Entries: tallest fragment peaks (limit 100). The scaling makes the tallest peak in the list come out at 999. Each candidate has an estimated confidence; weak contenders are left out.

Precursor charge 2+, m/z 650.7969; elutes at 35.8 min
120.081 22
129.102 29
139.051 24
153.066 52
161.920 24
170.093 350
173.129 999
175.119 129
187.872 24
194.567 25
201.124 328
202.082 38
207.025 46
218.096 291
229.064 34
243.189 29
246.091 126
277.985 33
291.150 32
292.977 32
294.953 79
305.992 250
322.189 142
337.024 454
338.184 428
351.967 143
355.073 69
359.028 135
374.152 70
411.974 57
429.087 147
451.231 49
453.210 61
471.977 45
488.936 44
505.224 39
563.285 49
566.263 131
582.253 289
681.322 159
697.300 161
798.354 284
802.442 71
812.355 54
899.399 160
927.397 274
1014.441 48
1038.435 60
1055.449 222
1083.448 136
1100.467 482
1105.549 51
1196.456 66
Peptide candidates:
#1 SISNTTMDEFR (confidence 99%)
Theoretical neutral mass: 1299.5765 Da; Precursor error: +2.1 ppm; Share of listed intensity explained: 40%; Cleavages seen: 8 of 10; Protein match: Cullin-3 (CUL3, Q13618); Position in protein: 478-488; Precursor neutral mass: 1299.579 Da; Order taken from the database: S1-I2, S3-N4
Peak annotations: 120.081 imm(F), 173.129 a2, 175.119 y1, 201.124 b2, 322.189 y2, 451.231 y3, 566.263 y4, 697.300 y5, 798.354 y6, 899.399 y7, 1083.448 y9-NH3, 1100.467 y9

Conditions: The sample material stems from Homo sapiens. Spectra were acquired by HCD fragmentation.